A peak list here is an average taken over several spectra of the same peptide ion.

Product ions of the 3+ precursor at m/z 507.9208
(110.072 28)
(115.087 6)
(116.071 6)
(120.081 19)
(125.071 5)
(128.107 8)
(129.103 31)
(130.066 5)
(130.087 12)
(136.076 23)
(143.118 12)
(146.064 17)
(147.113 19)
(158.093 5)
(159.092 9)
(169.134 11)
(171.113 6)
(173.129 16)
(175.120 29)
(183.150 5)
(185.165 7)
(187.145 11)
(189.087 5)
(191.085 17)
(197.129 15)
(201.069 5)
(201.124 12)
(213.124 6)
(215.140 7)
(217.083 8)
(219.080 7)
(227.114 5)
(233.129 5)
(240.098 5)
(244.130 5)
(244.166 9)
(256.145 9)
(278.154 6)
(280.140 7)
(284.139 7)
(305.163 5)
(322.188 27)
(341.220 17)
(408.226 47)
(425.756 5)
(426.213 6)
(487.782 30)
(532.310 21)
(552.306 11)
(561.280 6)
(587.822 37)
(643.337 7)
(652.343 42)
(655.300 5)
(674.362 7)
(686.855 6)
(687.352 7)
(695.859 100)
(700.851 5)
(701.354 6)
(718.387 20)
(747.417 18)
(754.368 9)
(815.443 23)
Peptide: MSEAEARPTNFIR
Estimated probability: 98%
Next best: none close
Calculated mass: 1520.7406 Da | Intensity explained: 38% | Source protein: Glutamine--tRNA ligase (glnS, P00962) | Stretches of unproven order: A6-R7, P8-I12
Labelled peaks: 695.859 (y12++), 652.343 (y11++), 587.822 (y10++), 487.782 (y8++), 175.120 (y1), 120.081 (Imm-F), 747.417 (y6), 191.085 (a2), 552.306 (y9++), 687.352 (y12-NH3++), 219.080 (b2), 643.337 (y11-H2O++), 686.855 (y12-H2O++), 201.069 (b2-H2O), 158.093 (y1-NH3)

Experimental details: The biological source of the sample is Escherichia coli. Ions fragmented via HCD.